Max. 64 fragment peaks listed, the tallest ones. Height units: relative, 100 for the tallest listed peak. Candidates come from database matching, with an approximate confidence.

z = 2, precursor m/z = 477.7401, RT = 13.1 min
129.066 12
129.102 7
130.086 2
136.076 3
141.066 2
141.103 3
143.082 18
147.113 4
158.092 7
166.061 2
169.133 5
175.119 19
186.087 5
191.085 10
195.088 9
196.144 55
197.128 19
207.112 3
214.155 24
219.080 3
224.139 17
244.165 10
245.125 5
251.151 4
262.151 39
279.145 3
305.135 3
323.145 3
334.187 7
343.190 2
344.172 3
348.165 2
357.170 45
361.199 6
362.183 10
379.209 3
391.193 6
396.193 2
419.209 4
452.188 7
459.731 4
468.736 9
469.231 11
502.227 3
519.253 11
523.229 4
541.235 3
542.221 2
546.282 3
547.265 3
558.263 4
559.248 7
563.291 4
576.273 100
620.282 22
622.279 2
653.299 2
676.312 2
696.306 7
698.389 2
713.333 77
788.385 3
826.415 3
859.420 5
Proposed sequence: QIHDQWK [very likely, 85%]
Mods: none | Explained intensity: 50% | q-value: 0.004 | Source protein: Glutamate carboxypeptidase 2 (Folh1, O35409)
What each peak is:
129.066 12 none
129.102 7 y1-H2O
130.086 2 y1-NH3
136.076 3 none
141.066 2 none
141.103 3 none
143.082 18 none
147.113 4 y1
158.092 7 none
166.061 2 none
169.133 5 none
175.119 19 none
186.087 5 none
191.085 10 none
195.088 9 none
196.144 55 none
197.128 19 none
207.112 3 none
214.155 24 a2
219.080 3 none
224.139 17 b2-H2O
244.165 10 none
245.125 5 none
251.151 4 internal-IH
262.151 39 none
279.145 3 none
305.135 3 none
323.145 3 none
334.187 7 none
343.190 2 none
344.172 3 none
348.165 2 y5-H2O 2+
357.170 45 y5 2+
361.199 6 b3-H2O
362.183 10 b3-NH3
379.209 3 b3
391.193 6 none
396.193 2 none
419.209 4 none
452.188 7 none
459.731 4 none
468.736 9 prec-H2O 2+
469.231 11 prec-NH3 2+
502.227 3 none
519.253 11 none
523.229 4 none
541.235 3 none
542.221 2 none
546.282 3 none
547.265 3 none
558.263 4 y4-H2O
559.248 7 y4-NH3
563.291 4 none
576.273 100 y4
620.282 22 none
622.279 2 none
653.299 2 none
676.312 2 none
696.306 7 y5-NH3
698.389 2 none
713.333 77 y5
788.385 3 none
826.415 3 y6
859.420 5 none

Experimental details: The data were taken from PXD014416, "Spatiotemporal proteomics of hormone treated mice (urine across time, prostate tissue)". Organism of origin: Mus musculus. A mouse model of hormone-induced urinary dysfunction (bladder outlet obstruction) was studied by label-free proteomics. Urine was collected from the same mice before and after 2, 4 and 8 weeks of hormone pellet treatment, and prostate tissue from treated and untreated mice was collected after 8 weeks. Protease: trypsin. Note that the data were acquired on Q Exactive with HCD fragmentation.